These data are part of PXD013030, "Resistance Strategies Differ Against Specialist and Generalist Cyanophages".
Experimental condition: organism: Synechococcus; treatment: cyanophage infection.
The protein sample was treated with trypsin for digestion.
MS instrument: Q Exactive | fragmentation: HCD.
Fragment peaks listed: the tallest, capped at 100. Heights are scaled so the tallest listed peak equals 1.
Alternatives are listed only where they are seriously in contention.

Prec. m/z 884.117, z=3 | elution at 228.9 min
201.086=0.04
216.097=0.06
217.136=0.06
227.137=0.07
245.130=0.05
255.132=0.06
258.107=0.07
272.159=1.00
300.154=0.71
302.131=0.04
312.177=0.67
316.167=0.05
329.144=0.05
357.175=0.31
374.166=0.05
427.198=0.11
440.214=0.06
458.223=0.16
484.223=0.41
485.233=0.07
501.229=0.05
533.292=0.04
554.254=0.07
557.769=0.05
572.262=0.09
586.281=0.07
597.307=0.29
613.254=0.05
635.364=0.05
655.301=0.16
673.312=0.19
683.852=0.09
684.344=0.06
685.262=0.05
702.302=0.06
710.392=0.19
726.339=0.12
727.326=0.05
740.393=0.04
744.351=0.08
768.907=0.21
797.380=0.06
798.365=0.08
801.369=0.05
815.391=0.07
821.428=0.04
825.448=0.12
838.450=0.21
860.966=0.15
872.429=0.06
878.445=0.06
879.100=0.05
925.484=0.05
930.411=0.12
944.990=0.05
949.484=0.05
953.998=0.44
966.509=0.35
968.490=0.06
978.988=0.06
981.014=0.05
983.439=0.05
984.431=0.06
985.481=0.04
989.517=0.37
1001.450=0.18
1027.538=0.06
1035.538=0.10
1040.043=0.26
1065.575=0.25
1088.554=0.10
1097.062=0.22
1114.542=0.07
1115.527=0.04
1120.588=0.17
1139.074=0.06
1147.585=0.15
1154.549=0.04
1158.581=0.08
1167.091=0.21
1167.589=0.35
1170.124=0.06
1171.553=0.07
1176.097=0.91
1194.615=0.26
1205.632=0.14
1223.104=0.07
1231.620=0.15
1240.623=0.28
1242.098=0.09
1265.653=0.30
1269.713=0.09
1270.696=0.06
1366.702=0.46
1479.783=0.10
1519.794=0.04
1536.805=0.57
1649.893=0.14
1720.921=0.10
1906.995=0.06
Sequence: IE[+57.0215]GTNTAGEAIGLTAEVQQLLGDHR
Posterior probability: 45%
Alternative assignments: [+57.0215]-IEGTNTAGEAIGLTAEVQQLLGDHR (prob. 20%)
The fragments leave the site open.
Neutral mass: 2649.329 Da
Fragment assignments under the best match:
* 272.159 = a2
* 1176.097 = y23^2
* 300.154 = b2
* 312.177 = y2
* 1536.805 = y14
* 1366.702 = y12
* 953.998 = y18^2
* 484.223 = y4
* 989.517 = y19^2
* 1167.589 = y23-NH3^2
* 966.509 = y8
* 357.175 = b3
* 1265.653 = y11
* 597.307 = y5
* 1194.615 = y10
* 1040.043 = y20^2
* 1065.575 = y9
* 1097.062 = y21^2
* 838.450 = y7
* 768.907 = y14^2
* 1167.091 = y23-H2O^2
* 710.392 = y6
* 673.312 = b6
* 1001.450 = b10
* 458.223 = b4
* 655.301 = b6-H2O
* 1147.585 = y22^2
* 860.966 = y16^2
* 1649.893 = y15
* 825.448 = y15^2
* 930.411 = b9
* 726.339 = b7-H2O
* 1088.554 = y21-NH3^2
* 1479.783 = y13
* 1720.921 = y16
* 572.262 = b5
* 683.852 = y12^2
* 744.351 = b7
* 1171.553 = b12
* 485.233 = int EVQQ
* 258.107 = int AGE
* 554.254 = b5-H2O
* 1114.542 = b11
* 1906.995 = y18
* 440.214 = b4-H2O
* 878.445 = precursor-NH3^3
* 1139.074 = y22-NH3^2
* 984.431 = b10-NH3
* 216.097 = int TN
* 925.484 = y17^2
* 374.166 = int GTNT
* 727.326 = b7-NH3
* 949.484 = y8-NH3
* 329.144 = int AGEA
* 983.439 = b10-H2O
* 944.990 = y18-H2O^2
* 801.369 = b8
* 533.292 = y9^2
* 302.131 = int TAE
* 740.393 = y13^2
* 201.086 = int EA
* 821.428 = y7-NH3